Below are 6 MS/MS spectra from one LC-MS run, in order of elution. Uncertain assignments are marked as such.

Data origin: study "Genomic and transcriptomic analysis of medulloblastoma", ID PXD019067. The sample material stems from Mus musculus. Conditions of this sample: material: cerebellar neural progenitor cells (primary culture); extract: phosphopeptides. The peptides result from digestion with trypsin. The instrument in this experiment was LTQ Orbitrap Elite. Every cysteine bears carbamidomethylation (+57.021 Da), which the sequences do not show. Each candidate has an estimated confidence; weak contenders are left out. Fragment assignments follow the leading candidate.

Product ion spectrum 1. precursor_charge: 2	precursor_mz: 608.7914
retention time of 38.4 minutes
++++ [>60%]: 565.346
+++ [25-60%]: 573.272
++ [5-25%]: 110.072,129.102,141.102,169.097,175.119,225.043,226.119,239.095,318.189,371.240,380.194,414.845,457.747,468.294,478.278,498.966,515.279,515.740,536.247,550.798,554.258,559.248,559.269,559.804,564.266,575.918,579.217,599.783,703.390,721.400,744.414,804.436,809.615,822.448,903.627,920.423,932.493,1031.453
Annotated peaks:
| m/z | ion |
|---|---|
| 565.346 | y5 |
| 573.272 | y10^2+ |
| 226.119 | int PQ |
| 920.423 | y8 |
| 169.097 | b2 |
| 822.448 | y8-H3PO4 |
| 141.102 | a2 |
| 721.400 | y7-H3PO4 |
| 175.119 | y1 |
| 564.266 | y10-H2O^2+ |
| 468.294 | y4 |
| 554.258 | b6-H3PO4 |
| 599.783 | p-H2O^2+ |
| 380.194 | b4-H2O |
| 371.240 | y3 |
| 559.804 | p-H3PO4^2+ |
| 515.740 | y9-H2O^2+ |
| 1031.453 | y9-NH3 |
Assignment: APQTSS(ph)PPPVR
How sure: likely
Other candidates: APQTS(ph)SPPPVR, long shot

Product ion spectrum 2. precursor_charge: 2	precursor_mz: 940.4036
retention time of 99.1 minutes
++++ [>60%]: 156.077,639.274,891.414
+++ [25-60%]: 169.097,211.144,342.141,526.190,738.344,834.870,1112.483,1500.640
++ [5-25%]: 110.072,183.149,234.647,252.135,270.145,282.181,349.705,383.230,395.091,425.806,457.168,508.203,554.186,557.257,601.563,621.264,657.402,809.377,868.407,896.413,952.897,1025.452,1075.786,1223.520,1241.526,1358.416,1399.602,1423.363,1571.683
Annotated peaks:
| m/z | ion |
|---|---|
| 891.414 | p-H3PO4^2+ |
| 156.077 | y1 |
| 639.274 | y6-H3PO4 |
| 1112.483 | y11-H3PO4 |
| 342.141 | y3 |
| 738.344 | y7-H3PO4 |
| 526.190 | y5-H3PO4 |
| 834.870 | y17-H3PO4^2+ |
| 211.144 | b2 |
| 169.097 | int PA |
| 1500.640 | y15-H3PO4 |
| 896.413 | y9-H3PO4 |
| 557.257 | int PATSAE |
| 621.264 | y12-H3PO4^2+ |
| 1025.452 | y10-H3PO4 |
| 110.072 | imm. H |
| 1399.602 | y14-H3PO4 |
| 282.181 | b3 |
| 1571.683 | y16-H3PO4 |
| 183.149 | a2 |
| 252.135 | int PAT-H2O |
| 868.407 | b9-H2O |
| 809.377 | y8-H3PO4 |
| 270.145 | int PAT |
| 457.168 | y4 |
| 1241.526 | y12-H3PO4 |
| 383.230 | b4 |
Assignment: LPATSAESESAVIS(ph)DGEH
How sure: near certain
Precursor mass error: +2.2 ppm

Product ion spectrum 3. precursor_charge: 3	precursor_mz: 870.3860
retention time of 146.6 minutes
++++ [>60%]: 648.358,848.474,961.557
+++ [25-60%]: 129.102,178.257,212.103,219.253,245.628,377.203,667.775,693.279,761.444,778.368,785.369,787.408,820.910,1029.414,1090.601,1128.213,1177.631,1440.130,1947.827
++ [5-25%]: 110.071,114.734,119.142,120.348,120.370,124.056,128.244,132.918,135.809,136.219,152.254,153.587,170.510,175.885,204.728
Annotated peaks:
| m/z | ion |
|---|---|
| 961.557 | y9 |
| 648.358 | y6 |
| 848.474 | y8 |
| 1090.601 | y10 |
| 1177.631 | y11 |
| 667.775 | b14-H3PO4^2+ |
| 129.102 | y1-H2O |
| 377.203 | y3 |
| 787.408 | y15^2+ |
| 761.444 | y7 |
Assignment: SSKGS(ph)PTGSS(ph)PNNASELSLASLTEK
How sure: long shot
Other candidates: S(ph)SKGS(ph)PTGSSPNNASELSLASLTEK, long shot; SS(ph)KGS(ph)PTGSSPNNASELSLASLTEK, long shot; S(ph)SKGSPTGSS(ph)PNNASELSLASLTEK, long shot

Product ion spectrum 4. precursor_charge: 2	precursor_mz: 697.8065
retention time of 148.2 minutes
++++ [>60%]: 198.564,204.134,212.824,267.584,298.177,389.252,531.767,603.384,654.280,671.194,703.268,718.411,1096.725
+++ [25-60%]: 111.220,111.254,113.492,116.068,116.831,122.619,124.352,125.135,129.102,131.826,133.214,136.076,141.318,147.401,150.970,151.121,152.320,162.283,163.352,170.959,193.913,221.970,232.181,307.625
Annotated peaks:
| m/z | ion |
|---|---|
| 654.280 | y10^2+ |
| 718.411 | y6 |
| 531.767 | y9-H3PO4^2+ |
| 603.384 | y5 |
| 389.252 | y3 |
Assignment: SFS(ph)M(ox)QDLTTIR
How sure: very likely
Other candidates: S(ph)FSM(ox)QDLTTIR, long shot
Precursor mass error: +2.6 ppm

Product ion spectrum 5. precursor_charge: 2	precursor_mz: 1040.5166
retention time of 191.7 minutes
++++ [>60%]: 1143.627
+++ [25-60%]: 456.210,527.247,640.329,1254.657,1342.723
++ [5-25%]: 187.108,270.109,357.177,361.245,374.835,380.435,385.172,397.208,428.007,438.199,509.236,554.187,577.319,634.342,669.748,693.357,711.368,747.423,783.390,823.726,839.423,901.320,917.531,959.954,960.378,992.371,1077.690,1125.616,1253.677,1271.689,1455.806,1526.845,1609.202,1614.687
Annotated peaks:
| m/z | ion |
|---|---|
| 1143.627 | y11 |
| 1342.723 | y13 |
| 527.247 | b6-H3PO4 |
| 640.329 | b7-H3PO4 |
| 1254.657 | y12-NH3 |
| 456.210 | b5-H3PO4 |
| 1455.806 | y14 |
| 917.531 | y9 |
| 711.368 | b8-H3PO4 |
| 634.342 | y6 |
| 554.187 | b5 |
| 385.172 | b4-H3PO4 |
| 361.245 | y3 |
| 1271.689 | y12 |
| 747.423 | y7 |
| 1526.845 | y15 |
| 1253.677 | y12-H2O |
| 839.423 | b9-H3PO4 |
| 577.319 | y5 |
| 397.208 | int PEGL |
| 1125.616 | y11-H2O |
| 187.108 | b2 |
Assignment: SVS(ph)EAALAQPEGLLGTDTLK
How sure: very likely
Other candidates: S(ph)VSEAALAQPEGLLGTDTLK, long shot
Precursor mass error: +2.4 ppm

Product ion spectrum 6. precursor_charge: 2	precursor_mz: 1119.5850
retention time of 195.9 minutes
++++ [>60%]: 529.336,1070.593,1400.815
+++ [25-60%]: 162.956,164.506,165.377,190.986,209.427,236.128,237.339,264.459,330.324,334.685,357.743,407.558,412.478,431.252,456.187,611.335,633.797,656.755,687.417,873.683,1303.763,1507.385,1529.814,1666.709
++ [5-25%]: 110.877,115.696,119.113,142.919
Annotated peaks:
| m/z | ion |
|---|---|
| 1400.815 | y14 |
| 529.336 | y5 |
| 1070.593 | p-H3PO4^2+ |
| 1303.763 | y13 |
| 456.187 | b4-H3PO4 |
Assignment: (pyro)-QQS(ph)FGVKPPPSPLSPVPSVVK
How sure: toss-up